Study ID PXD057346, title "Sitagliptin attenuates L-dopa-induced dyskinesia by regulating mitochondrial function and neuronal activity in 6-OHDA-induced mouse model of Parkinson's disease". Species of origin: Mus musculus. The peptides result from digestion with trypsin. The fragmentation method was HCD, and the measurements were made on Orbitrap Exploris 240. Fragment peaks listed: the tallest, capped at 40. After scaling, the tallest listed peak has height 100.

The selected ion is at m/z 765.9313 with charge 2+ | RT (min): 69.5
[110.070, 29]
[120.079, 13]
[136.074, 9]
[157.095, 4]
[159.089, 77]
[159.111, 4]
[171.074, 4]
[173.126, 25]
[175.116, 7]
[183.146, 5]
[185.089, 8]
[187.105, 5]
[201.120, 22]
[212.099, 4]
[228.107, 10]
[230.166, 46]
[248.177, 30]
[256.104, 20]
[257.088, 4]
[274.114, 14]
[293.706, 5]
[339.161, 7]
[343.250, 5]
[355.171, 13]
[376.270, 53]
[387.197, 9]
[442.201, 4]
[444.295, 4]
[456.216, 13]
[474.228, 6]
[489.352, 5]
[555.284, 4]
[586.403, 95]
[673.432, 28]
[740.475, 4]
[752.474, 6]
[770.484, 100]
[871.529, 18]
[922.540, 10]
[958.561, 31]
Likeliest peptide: SIWSVSTPSPIK[TMT6plex]
Estimated confidence: 99%
Formula: C68[13C]4H116N15[15N]O20; Error: -11.5 ppm; Explained intensity: 78%; Backbone bonds with an ion: 10 of 11; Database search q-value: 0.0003; Protein: 480-kDa ankyrinG (Ank3, W6PPR4); Residues: 1538-1549; Neutral mass: 1529.848 Da
Assigned peaks:
770.484	y5
586.403	y3
159.089	immonium W
376.270	y1
230.166	cleaved tag
958.561	y7
673.432	y4
173.126	a2
201.120	b2
256.104	WS-H2O internal
871.529	y6
274.114	WS internal
456.216	b4-H2O
387.197	b3
185.089	PS internal
474.228	b4
752.474	y5-H2O
187.105	SV internal
489.352	y2
159.111	SV-CO internal
555.284	b5-H2O
157.095	PS-CO internal